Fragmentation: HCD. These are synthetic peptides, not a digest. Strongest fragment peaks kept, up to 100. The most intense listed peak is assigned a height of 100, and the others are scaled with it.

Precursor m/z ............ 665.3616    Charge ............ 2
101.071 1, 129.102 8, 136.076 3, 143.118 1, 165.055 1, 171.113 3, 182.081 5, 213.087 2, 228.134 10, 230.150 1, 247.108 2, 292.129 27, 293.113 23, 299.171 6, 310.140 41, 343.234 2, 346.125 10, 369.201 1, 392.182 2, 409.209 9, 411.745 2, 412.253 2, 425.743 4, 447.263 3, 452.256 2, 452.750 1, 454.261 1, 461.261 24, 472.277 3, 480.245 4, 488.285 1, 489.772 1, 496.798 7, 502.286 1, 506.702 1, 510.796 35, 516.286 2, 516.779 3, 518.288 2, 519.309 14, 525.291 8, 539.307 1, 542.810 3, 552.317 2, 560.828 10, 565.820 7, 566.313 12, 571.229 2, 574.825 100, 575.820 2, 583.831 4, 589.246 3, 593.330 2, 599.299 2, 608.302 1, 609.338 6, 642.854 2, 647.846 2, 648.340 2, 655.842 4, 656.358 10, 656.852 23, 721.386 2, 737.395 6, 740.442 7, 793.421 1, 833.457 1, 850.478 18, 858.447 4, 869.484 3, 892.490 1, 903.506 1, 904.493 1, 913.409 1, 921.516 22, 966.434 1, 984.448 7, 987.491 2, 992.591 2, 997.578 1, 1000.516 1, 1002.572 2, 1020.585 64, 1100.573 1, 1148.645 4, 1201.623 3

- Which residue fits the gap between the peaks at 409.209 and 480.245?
  The match is alanine (A): gap 71.036, residue mass 71.037.

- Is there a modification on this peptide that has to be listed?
  No, there is none to report.

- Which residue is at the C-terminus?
  Tyrosine, i.e. Y.

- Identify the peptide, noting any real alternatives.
  1) KTIEHQIAVQY (prob. 99%)

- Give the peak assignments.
  101.071 imm(Q), 136.076 imm(Y), 143.118 internal AV-CO, 171.113 internal AV, 182.081 y1, 228.134 internal VQ, 230.150 b2, 292.129 y2-H2O, 293.113 y2-NH3, 299.171 internal AVQ, 310.140 y2, 343.234 b3, 369.201 b6++, 392.182 y3-NH3, 409.209 y3, 412.253 internal QIAV, 425.743 b7++, 452.256 b8-H2O++, 452.750 b8-NH3++, 461.261 b8++, 472.277 b4, 480.245 y4, 502.286 b9-NH3++, 510.796 b9++, 565.820 b10-H2O++, 566.313 b10-NH3++, 574.825 b10++, 593.330 y5, 609.338 b5, 656.358 precursor-H2O++, 656.852 precursor-NH3++, 721.386 y6, 737.395 b6, 833.457 b7-NH3, 850.478 b7, 858.447 y7, 903.506 b8-H2O, 904.493 b8-NH3, 921.516 b8, 987.491 y8, 992.591 a9, 1002.572 b9-H2O, 1020.585 b9, 1100.573 y9, 1148.645 b10, 1201.623 y10

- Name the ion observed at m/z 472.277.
  For m/z 472.277, the assignment is b4: the first 4 residues (KTIE), charge 1+.

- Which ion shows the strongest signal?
  Peak at m/z 574.825, assigned b10++: the first 10 residues (KTIEHQIAVQ), charge 2+.